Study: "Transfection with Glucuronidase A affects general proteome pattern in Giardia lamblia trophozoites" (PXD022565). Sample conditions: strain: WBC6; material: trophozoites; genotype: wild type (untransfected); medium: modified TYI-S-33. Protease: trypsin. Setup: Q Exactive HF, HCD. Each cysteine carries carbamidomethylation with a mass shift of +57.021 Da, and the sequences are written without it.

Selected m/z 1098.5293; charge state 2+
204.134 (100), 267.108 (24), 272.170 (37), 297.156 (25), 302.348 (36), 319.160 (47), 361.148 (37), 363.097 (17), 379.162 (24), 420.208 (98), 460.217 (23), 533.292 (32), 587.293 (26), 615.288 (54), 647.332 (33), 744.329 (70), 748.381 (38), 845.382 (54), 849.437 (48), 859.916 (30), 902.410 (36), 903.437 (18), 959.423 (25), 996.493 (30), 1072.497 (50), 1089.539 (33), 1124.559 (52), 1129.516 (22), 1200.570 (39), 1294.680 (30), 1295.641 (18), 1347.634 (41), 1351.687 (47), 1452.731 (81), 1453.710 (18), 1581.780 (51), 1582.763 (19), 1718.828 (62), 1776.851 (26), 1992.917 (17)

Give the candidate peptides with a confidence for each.
GAYSVHETGGLGAFTTNITDGK, 99%

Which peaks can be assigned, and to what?
204.13 (y2); 267.11 (int(HE)); 319.16 (y3); 361.15 (b4-H2O); 379.16 (b4); 420.21 (y4); 460.22 (b5-H2O); 533.29 (y5); 587.29 (a6); 615.29 (b6); 647.33 (y6); 744.33 (b7); 748.38 (y7); 845.38 (b8); 849.44 (y8); 859.92 (y17 2+); 902.41 (b9); 959.42 (b10); 996.49 (y9); 1072.50 (b11); 1089.54 (p-H2O 2+); 1124.56 (y11); 1129.52 (b12); 1200.57 (b13); 1294.68 (y13); 1347.63 (b14); 1351.69 (y14); 1452.73 (y15); 1581.78 (y16); 1718.83 (y17); 1776.85 (b18); 1992.92 (b20)

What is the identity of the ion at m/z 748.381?
The peak at m/z 748.381 belongs to y7, i.e. the last 7 residues (TNITDGK), charge 1+.

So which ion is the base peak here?
m/z 204.134 represents y2, namely the last 2 residues (GK), charge 1+.

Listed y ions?
y2, y3, y4, y5, y6, y7, y8, y9, y11, y13, y14, y15, y16 and y17.

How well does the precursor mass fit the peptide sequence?
Computed m/z 1098.5320, giving -2.5 ppm error.